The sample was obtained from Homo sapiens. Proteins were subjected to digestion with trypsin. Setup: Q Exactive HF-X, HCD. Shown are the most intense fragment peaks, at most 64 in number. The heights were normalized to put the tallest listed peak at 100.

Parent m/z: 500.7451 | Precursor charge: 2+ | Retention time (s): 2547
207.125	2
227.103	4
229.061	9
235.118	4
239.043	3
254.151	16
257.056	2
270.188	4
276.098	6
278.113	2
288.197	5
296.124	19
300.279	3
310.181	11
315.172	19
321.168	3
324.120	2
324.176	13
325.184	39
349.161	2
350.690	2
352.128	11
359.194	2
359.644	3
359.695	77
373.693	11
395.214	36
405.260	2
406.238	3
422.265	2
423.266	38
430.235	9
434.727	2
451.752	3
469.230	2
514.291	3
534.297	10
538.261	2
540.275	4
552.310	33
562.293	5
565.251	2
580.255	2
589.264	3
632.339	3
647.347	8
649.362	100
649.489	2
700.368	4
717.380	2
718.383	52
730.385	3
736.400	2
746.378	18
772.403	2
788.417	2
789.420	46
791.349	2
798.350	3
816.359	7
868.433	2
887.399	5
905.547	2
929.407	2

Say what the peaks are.
* 227.103 = internal-PE
* 239.043 = internal-AS(+79.97)
* 254.151 = b3-H3PO4
* 310.181 = y2
* 325.184 = y5++
* 352.128 = b3
* 359.695 = y6-H3PO4++
* 395.214 = y7-H3PO4++
* 405.260 = y3-H2O
* 406.238 = y3-NH3
* 423.266 = y3
* 451.752 = prec-H3PO4++
* 469.230 = internal-PELE
* 534.297 = y4-H2O
* 552.310 = y4
* 632.339 = y5-NH3
* 649.362 = y5
* 718.383 = y6-H3PO4
* 789.420 = y7-H3PO4
* 798.350 = y6-H2O
* 816.359 = y6
* 887.399 = y7

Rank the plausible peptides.
LAS(+79.97)PELER(+6.02) (0.99)

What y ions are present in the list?
y2, y3, y4, y5, y6 and y7.

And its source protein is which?
Transcription factor JunD (JUND, P17535), residues 98 to 105 (shared; other genes: 1).